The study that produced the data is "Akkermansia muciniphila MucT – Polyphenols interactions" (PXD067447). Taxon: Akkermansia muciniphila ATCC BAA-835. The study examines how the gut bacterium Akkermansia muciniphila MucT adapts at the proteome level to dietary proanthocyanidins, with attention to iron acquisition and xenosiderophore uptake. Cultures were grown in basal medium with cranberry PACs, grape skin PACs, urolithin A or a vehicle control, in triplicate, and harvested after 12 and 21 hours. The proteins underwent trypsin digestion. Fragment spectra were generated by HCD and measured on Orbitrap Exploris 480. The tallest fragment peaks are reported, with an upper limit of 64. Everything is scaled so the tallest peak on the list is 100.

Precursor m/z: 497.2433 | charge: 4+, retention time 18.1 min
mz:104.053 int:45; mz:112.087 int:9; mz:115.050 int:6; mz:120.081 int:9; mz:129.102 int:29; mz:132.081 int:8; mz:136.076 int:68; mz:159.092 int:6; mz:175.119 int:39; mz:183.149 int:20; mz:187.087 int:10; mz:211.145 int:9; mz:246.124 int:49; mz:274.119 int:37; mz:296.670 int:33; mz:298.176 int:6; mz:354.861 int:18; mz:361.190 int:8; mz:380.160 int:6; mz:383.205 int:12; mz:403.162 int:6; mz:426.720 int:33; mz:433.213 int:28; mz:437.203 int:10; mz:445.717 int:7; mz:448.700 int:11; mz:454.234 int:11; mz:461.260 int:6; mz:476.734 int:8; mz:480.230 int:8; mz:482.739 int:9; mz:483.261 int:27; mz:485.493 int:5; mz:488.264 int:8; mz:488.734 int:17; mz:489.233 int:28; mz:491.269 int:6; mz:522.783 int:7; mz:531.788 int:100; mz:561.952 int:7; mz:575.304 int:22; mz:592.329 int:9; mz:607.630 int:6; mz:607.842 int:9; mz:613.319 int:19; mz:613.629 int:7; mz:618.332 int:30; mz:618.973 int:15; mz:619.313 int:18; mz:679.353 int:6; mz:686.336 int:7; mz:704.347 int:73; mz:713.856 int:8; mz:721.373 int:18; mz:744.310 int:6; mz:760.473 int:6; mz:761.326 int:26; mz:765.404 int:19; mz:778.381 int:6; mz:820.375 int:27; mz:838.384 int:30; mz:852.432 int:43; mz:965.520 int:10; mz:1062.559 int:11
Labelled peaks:
104.053 → imm. M
112.087 → imm. R-NH3
120.081 → imm. F
136.076 → imm. Y
175.119 → y1
183.149 → internal-PL-CO
211.145 → internal-PL
298.176 → internal-PLS
354.861 → y10+++
383.205 → y7++
426.720 → y8++
433.213 → y4
483.261 → y9++
522.783 → y10-H2O++
531.788 → y10++
561.952 → y15+++
613.319 → y11++
618.332 → y6
618.973 → y17+++
619.313 → y17+++ iso1
713.856 → y13++
761.326 → b7
765.404 → y7
778.381 → y14++
852.432 → y8
965.520 → y9
1062.559 → y10
Proposed peptide: MGNKESNYPLSFGKGSNR
Probability correct: 99%
Modifications: none | Mass error: +0.8 ppm | Explained intensity: 53% | Protein match: Sulfatase (Amuc_1755, B2UML7) | Protein positions: 367-384 | Taxon: Akkermansia muciniphila | Observed mass: 1984.944 Da